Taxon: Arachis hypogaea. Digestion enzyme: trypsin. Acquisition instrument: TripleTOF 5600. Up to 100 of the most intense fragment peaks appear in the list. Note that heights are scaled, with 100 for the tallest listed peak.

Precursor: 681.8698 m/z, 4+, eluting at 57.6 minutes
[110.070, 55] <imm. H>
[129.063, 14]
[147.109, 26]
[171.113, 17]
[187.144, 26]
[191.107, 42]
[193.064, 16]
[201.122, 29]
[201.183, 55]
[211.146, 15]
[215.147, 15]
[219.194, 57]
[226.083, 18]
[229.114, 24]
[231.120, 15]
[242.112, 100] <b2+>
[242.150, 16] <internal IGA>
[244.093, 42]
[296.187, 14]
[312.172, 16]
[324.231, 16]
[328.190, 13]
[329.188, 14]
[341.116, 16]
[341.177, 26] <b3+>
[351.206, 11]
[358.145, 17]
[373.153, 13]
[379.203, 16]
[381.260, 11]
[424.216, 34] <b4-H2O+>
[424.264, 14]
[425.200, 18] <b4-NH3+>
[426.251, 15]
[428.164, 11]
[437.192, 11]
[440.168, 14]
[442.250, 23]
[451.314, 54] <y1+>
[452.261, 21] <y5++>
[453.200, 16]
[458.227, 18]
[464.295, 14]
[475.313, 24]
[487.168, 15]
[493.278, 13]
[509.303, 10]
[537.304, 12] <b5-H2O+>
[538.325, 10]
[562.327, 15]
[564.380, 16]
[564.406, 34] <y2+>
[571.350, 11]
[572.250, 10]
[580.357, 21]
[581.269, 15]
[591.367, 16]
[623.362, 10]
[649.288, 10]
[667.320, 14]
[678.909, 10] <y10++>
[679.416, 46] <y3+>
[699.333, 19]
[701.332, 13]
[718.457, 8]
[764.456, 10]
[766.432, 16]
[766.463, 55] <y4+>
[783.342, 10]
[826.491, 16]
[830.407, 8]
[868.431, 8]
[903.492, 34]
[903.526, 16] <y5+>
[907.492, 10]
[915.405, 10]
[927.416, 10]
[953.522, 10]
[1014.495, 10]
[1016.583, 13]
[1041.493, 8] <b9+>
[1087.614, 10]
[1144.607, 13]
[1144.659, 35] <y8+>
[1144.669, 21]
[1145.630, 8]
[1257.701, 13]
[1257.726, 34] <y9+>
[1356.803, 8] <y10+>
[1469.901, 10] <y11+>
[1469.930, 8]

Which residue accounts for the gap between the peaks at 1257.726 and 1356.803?
The two peaks differ by 99.077; this matches valine (V), residue mass 99.068.

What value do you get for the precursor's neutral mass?
2723.450 Da = 4 × (m/z − 1.00728).

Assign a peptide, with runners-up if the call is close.
- [Acetyl]-AQVTINENEVDIVIGALHSDLK[iTRAQ8plex]	confident

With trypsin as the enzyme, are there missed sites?
Zero missed sites.

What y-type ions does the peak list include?
y1, y2, y3, y4, y5, y8, y9, y10 and y11.

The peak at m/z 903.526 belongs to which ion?
The ion y5+ gives the peak at m/z 903.526; it corresponds to the last 5 residues (HSDLK), charge 1+.